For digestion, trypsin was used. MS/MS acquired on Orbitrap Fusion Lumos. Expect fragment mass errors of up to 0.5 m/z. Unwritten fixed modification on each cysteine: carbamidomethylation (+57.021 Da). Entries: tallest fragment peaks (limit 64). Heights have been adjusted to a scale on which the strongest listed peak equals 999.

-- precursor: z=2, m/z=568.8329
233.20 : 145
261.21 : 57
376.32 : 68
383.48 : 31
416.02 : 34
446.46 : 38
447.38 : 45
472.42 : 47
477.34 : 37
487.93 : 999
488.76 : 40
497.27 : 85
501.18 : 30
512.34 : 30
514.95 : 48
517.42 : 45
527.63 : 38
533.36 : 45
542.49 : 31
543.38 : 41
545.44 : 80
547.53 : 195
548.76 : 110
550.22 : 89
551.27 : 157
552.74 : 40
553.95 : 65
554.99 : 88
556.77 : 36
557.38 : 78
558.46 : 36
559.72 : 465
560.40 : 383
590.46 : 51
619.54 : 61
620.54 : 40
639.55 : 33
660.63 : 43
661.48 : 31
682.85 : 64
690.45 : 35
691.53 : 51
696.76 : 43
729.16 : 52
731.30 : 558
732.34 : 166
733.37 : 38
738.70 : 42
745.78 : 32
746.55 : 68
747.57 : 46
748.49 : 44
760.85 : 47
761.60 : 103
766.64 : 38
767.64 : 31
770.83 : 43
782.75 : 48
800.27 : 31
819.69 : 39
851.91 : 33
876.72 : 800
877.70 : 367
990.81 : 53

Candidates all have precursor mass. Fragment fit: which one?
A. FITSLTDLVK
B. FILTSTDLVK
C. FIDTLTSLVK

Choice C (FIDTLTSLVK).

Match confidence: 0.90
Peak annotations: 876.72 y8 | 559.72 p-H2O++ | 877.70 y8 13C | 547.53 y5 | 233.20 a2 | 761.60 y7 | 376.32 b3 | 261.21 b2 | 990.81 b9 | 691.53 b6 | 590.46 b5 | 660.63 y6 | 446.46 y4 | 477.34 b4